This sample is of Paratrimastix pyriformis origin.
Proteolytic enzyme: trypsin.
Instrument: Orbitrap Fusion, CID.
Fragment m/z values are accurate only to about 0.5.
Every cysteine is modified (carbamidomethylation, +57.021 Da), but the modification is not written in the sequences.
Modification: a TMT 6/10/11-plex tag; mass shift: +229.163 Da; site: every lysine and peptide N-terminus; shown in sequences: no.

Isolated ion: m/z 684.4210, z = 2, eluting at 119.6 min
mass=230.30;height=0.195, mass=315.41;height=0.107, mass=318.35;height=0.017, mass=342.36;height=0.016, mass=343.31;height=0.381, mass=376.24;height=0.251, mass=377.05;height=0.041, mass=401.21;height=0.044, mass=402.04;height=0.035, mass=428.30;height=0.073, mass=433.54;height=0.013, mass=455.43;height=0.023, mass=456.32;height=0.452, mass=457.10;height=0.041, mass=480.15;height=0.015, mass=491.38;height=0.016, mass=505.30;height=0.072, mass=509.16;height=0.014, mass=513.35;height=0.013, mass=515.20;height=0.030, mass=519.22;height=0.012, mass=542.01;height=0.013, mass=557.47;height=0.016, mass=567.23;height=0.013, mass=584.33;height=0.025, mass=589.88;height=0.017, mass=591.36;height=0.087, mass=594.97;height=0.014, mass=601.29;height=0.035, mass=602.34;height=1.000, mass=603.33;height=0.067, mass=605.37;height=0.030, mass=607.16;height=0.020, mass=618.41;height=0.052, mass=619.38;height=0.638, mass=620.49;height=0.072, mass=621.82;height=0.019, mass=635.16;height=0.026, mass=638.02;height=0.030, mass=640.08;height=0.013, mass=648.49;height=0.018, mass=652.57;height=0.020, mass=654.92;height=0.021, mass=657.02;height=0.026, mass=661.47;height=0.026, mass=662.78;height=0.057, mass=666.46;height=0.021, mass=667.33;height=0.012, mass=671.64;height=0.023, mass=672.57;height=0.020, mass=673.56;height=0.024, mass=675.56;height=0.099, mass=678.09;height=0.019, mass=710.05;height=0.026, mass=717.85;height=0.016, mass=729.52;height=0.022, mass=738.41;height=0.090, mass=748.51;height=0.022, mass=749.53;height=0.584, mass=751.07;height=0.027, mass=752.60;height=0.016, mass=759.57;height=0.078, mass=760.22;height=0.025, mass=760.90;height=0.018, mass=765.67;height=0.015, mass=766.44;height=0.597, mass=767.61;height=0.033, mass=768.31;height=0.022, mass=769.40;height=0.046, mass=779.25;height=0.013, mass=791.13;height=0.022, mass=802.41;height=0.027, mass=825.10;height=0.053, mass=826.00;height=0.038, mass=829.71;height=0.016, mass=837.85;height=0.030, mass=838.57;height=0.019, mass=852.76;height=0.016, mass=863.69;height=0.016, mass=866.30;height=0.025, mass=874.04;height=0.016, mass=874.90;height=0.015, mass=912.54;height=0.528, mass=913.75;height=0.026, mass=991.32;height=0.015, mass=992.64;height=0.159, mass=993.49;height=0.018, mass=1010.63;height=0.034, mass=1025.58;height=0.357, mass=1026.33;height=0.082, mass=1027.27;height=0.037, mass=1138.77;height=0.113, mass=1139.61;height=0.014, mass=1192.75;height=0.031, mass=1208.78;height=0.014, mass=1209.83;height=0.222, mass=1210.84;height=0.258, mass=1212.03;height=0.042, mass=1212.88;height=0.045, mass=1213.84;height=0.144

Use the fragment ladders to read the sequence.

For the precursor at m/z 684.4210 in charge state 2+, the neutral mass is 1366.827 Da.

y ladder as read from the C-terminus, with water plus a proton (19.018) as the base:
y1 376.24: +357.22 = K(+229.16)
y2 505.30: +129.06 = E
y3 602.34: +97.04 = P
y4 749.53: +147.19 = F
y5 912.54: +163.01 = Y
y6 1025.58: +113.04 = L/I
How far from the last y ion to MH+? 342.25 = L/I with the terminal +229.16

Reading from the N-terminal end, the b series starts at a proton (1.007):
b1 343.31: +342.30 = L/I with the terminal +229.16
b2 456.32: +113.01 = L/I
b3 619.38: +163.06 = Y
b4 766.44: +147.06 = F
b6 992.64: +226.20 = a gap that fits E + P, or L/I + L/I (order open)
From the last b ion up to MH+ less water: 357.18 = K(+229.16)

With a calculated mass of 1366.827 Da, LLYFPEK is the matched peptide. Telling L from I takes more than these masses.

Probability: 99%
Assignments: [(376.24, "y1"), (505.30, "y2"), (602.34, "y3"), (749.53, "y4"), (912.54, "y5"), (1025.58, "y6"), (343.31, "b1"), (456.32, "b2"), (619.38, "b3"), (766.44, "b4"), (992.64, "b6"), (584.33, "y3-H2O"), (601.29, "b3-H2O"), (748.51, "b4-H2O"), (315.41, "a1"), (428.30, "a2"), (591.36, "a3"), (738.41, "a4"), (675.56, "p-H2O++"), (377.05, "y1 isotope"), (603.33, "y3 isotope"), (620.49, "b3 isotope"), (767.61, "b4 isotope"), (993.49, "b6 isotope")]